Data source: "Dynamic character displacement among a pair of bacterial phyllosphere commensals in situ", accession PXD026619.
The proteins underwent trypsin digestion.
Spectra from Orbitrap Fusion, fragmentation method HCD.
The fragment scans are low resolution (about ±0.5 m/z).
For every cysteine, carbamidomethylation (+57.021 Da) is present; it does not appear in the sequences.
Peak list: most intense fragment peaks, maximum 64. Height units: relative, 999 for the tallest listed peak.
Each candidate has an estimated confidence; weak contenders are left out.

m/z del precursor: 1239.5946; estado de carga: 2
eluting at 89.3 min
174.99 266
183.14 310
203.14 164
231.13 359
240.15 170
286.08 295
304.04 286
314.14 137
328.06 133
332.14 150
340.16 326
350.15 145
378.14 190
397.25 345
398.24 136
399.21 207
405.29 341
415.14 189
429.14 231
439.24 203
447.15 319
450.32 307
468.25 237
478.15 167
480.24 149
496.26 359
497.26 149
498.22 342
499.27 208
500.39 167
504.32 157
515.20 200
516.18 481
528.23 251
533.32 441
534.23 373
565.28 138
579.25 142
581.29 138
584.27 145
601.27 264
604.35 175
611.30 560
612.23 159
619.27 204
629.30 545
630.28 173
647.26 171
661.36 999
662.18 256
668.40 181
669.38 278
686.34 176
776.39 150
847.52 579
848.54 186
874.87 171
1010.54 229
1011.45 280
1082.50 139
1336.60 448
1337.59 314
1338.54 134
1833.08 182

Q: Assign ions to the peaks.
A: {"y1 +R": 174.99, "y3 +TE": 405.29, "y4 +Q": 533.32, "y5 +A": 604.35, "y6 +G": 661.36, "y7 +W": 847.52, "y8 +Y": 1010.54, "y12": 1336.60, "b2 +TE": 231.13, "b3 +T": 332.14, "b4 +D": 447.15, "b6 +SI": 647.26, "y2-H2O": 286.08, "y4-H2O": 515.20, "b3-H2O": 314.14, "b4-H2O": 429.14, "b5-H2O": 516.18, "b6-H2O": 629.30, "b7-H2O": 686.34, "a2": 203.14, "a6": 619.27, "y2 or a3": 304.04, "b6-H2O 13C": 630.28, "y6 13C": 662.18, "y7 13C": 848.54, "y12 13C": 1337.59}

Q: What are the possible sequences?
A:
- TETDSIGPIEVPASAYWGAQTER (99%)

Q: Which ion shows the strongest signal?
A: At m/z 661.36: y6, corresponding to the last 6 residues (GAQTER), charge 1+.

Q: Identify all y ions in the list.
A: y1, y3, y4, y5, y6, y7, y8 and y12.

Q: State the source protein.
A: Fumarate hydratase class II (fumC, A0ABU5LU46, Sphingomonas sanguinis), residues 9 to 31.

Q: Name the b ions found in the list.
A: b2, b3, b4 and b6.